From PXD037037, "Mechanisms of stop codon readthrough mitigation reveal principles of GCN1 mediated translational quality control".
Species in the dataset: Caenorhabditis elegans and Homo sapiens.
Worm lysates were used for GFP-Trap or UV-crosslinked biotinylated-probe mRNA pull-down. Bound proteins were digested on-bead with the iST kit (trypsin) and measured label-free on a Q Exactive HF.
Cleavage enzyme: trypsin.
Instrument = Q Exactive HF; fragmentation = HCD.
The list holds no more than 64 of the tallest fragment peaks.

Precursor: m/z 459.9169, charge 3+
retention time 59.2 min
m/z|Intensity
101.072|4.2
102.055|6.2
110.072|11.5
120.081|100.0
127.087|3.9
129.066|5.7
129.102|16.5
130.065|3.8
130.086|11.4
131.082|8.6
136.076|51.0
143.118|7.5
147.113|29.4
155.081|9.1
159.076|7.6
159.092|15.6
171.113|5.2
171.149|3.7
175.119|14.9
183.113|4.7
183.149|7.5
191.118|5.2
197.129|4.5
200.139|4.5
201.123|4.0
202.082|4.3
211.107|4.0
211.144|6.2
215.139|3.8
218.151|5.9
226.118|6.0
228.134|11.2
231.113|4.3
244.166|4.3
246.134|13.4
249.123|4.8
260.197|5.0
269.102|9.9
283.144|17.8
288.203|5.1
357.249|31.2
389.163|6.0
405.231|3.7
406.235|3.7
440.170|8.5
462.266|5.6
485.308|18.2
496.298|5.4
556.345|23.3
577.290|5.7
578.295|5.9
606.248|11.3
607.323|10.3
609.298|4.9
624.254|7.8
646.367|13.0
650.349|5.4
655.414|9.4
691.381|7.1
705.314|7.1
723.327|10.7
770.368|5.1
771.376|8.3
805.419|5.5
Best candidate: MHGGGPSVVAGAPLK
Chance of being right: 0.99
Elemental formula: C60H100N18O17S
Matched intensity: 32%
Bond coverage: 8 of 14
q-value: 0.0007
Precursor neutral mass: 1376.729 Da
Order not shown by the fragments: M1-G5, P6-S7, G11-A12
Labelled peaks:
- 147.113: y(1)
- 260.197: y(2)
- 357.249: y(3)
- 485.308: y(5)
- 556.345: y(6)
- 655.414: y(7)
- 440.170: b(5)
- 624.254: b(7)
- 723.327: b(8)
- 129.102: y(1)-H2O
- 130.086: y(1)-NH3
- 606.248: b(7)-H2O
- 705.314: b(8)-H2O
- 226.118: int(GAP)
- 228.134: int(VAG)
- 110.072: imm(H)